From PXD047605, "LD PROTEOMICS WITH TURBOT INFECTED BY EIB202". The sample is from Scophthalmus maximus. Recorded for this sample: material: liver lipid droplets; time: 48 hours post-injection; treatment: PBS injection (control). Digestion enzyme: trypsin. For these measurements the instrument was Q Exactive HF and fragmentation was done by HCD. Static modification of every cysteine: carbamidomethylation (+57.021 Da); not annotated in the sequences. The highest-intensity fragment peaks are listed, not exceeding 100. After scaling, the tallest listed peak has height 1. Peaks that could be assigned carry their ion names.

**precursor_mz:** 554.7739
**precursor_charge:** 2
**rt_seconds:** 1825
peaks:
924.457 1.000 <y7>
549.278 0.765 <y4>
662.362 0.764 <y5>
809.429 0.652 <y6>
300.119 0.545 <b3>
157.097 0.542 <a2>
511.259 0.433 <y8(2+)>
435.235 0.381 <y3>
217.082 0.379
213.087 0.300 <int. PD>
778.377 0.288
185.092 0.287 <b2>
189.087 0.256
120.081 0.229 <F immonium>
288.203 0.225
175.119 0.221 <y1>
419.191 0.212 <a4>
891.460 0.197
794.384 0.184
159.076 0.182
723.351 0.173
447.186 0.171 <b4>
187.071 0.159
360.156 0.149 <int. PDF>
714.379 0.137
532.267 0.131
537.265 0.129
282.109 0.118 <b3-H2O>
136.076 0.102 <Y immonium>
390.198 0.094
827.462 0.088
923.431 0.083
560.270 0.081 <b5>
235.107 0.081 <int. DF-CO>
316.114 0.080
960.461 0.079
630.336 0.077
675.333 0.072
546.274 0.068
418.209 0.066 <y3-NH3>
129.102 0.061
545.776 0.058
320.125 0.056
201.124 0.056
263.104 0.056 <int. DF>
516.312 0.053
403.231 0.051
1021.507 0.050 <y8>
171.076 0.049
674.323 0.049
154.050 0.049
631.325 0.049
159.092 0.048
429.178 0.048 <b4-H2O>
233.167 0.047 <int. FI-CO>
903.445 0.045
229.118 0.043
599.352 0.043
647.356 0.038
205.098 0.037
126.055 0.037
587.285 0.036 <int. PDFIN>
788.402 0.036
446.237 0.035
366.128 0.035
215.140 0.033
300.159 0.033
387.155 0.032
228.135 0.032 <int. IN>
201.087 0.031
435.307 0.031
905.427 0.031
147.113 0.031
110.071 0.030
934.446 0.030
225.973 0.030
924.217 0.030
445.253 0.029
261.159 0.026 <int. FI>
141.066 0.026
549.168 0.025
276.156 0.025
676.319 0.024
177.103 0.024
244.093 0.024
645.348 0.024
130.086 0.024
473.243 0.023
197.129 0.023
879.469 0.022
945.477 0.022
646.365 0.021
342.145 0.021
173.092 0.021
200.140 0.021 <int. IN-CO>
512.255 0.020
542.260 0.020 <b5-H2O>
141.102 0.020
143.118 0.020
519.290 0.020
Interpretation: SPDFINPYR (confident)
Mods: none | Molecular formula: C51H73N13O15 | Error: -1.5 ppm | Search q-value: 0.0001 | Precursor neutral mass: 1107.533 Da | Stretches of unproven order: P7-Y8
Probably co-isolated: SEIDM[Oxidation]LDIR, charge 2, m/z 554.27; its peaks: b2 217.082, y2 288.203, y3 403.231, y4 516.312, y6 778.377, y7 891.460